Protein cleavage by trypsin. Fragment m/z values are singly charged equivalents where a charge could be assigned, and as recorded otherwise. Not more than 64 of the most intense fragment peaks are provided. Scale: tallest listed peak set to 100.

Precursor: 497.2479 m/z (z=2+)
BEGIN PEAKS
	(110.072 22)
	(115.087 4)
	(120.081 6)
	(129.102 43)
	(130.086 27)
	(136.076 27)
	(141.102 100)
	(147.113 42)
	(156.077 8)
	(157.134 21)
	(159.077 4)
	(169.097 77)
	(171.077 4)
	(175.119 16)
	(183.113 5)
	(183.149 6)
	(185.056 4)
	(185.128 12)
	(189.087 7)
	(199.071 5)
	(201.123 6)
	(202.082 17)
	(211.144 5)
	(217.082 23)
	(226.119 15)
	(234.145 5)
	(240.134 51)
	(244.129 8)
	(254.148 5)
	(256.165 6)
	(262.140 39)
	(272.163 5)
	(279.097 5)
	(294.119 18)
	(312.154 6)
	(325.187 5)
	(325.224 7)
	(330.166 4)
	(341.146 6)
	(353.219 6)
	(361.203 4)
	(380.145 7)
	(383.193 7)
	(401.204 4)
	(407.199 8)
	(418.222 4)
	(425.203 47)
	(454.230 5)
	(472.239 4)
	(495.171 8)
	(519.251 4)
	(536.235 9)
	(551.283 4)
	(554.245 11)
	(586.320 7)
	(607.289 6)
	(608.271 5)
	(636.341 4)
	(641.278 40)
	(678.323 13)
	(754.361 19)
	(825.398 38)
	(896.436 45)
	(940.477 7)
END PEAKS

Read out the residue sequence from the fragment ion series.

The precursor's neutral mass is 992.481 Da, given m/z 497.2479 and charge 2+.

From the C-terminus, the y series, with water plus one proton (19.018) as its origin:
y1 147.113: +128.095 = K
y2 262.140: +115.027 = D
y3 425.203: +163.063 = Y
y4 554.245: +129.042 = E
y5 641.278: +87.033 = S
y6 754.361: +113.083 = L/I
y7 825.398: +71.037 = A
y8 896.436: +71.038 = A
Delta (MH+ - last y): 97.05 = P

b ladder from the N-terminus, baseline proton = 1.007:
b2 169.097: +168.090 = a gap consistent with A + P
b3 240.134: +71.037 = A
b4 353.219: +113.085 = L/I

Peptide match PAALSEYDK; calc. mass 992.481 Da. Caveat: nothing in these steps tells L from I.

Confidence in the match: confident
Ion assignments: y1-H2O (129.102), y1-NH3 (130.086), immonium Y (136.076), a2 (141.102), y1 (147.113), int(AL-CO) (157.134), b2 (169.097), int(LS-H2O) (183.113), int(AL) (185.128), int(SE-CO) (189.087), int(SE-H2O) (199.071), int(LS) (201.123), int(SE) (217.082), b3 (240.134), y2-H2O (244.129), int(ALS-H2O) (254.148), int(AAL) (256.165), y2 (262.140), int(ALS) (272.163), int(YD) (279.097), int(LSE-H2O) (312.154), a4 (325.224), int(LSE) (330.166), b4 (353.219), int(SEY) (380.145), int(ALSE) (401.204), y3 (425.203), int(SEYD) (495.171), y4-H2O (536.235), b6-H2O (551.283), y4 (554.245), y5 (641.278), y6 (754.361), y7 (825.398), y8 (896.436)